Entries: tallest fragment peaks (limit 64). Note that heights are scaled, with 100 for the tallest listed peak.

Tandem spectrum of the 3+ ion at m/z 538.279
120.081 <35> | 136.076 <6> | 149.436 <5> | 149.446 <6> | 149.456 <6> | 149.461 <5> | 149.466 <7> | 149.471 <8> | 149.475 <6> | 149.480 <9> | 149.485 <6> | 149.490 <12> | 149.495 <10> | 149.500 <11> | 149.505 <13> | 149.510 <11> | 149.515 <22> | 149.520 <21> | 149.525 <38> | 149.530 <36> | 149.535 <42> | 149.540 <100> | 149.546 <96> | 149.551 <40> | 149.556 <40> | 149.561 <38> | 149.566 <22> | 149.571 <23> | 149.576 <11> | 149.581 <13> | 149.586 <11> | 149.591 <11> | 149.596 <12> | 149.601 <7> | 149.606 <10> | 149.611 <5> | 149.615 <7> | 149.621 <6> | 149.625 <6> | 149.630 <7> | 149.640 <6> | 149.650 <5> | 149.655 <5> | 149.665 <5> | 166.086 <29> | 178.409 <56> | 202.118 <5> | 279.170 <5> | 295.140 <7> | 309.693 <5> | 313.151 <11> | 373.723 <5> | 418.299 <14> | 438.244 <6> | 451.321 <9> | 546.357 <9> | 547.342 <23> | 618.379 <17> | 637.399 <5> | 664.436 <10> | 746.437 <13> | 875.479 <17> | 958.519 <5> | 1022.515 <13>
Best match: (+304.21)-LEAQEM(+15.99)PSQLF, probability 99%
Modifications: a TMTpro tag on the N-terminus and oxidation on M6; Molecular formula: C65[13C]7H114N14[15N]2O23S; Calculated mass: 1611.8139 Da; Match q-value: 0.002; Protein's organism: Homo sapiens; Precursor neutral mass: 1611.815 Da
Fragment ions: 120.08 -> imm. F, 166.09 -> y(1), 547.34 -> b(2), 875.48 -> b(5), 618.38 -> b(3), 418.30 -> b(1), 746.44 -> b(4), 1022.52 -> b(6), 958.52 -> b(6)-64, 279.17 -> y(2)

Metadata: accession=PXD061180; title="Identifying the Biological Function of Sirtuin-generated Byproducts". The specimen is from Homo sapiens. The sample was digested using trypsin. Instrument = Orbitrap Fusion Lumos; fragmentation = HCD.